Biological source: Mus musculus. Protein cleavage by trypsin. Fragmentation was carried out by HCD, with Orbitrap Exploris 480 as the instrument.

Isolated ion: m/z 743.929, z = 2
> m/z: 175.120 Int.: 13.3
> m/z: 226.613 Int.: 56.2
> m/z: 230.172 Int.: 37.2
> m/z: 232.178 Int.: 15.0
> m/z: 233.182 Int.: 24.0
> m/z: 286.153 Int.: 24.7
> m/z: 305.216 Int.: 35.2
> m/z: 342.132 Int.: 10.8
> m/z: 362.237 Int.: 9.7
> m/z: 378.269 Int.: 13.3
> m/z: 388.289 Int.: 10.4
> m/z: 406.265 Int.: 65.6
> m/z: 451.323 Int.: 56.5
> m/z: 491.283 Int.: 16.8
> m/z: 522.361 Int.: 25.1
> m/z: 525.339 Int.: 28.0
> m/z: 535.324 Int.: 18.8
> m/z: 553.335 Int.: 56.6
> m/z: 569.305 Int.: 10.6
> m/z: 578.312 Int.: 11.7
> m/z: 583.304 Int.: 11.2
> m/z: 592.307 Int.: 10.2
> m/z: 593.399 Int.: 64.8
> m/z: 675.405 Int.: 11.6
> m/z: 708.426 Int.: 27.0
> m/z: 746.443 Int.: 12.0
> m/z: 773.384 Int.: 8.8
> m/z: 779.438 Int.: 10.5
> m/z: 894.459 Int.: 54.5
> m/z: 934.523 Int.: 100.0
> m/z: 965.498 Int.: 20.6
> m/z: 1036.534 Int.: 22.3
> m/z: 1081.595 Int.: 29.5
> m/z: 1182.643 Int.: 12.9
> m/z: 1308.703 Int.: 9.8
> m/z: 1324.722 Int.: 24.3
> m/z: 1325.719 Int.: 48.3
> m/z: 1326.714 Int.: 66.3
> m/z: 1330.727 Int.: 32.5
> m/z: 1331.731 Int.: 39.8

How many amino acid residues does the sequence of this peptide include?
The peptide is 8 residues long.

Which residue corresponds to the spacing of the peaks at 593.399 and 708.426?
The spacing of 115.027 matches aspartate (D), whose residue mass is 115.027.

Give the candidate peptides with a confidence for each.
(+304.21)-TFPEDAAK(+304.21) (0.99)

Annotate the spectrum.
{"y6": 934.523, "b1": 406.265, "y3": 593.399, "b2": 553.335, "y1": 451.323, "b5": 894.459, "intact tag": 305.216, "y7": 1081.595, "a2": 525.339, "y4": 708.426, "y2": 522.361, "b7": 1036.534, "b6": 965.498, "b2-H2O": 535.324, "a1": 378.269, "internal PED": 342.132, "b4": 779.438}

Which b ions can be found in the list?
b1, b2, b4, b5, b6 and b7.

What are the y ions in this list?
y1, y2, y3, y4, y6 and y7.

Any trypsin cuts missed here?
Zero missed sites.

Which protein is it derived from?
Ubiquitin carboxyl-terminal hydrolase 54 (Usp54, Q8BL06), residues 546 to 553.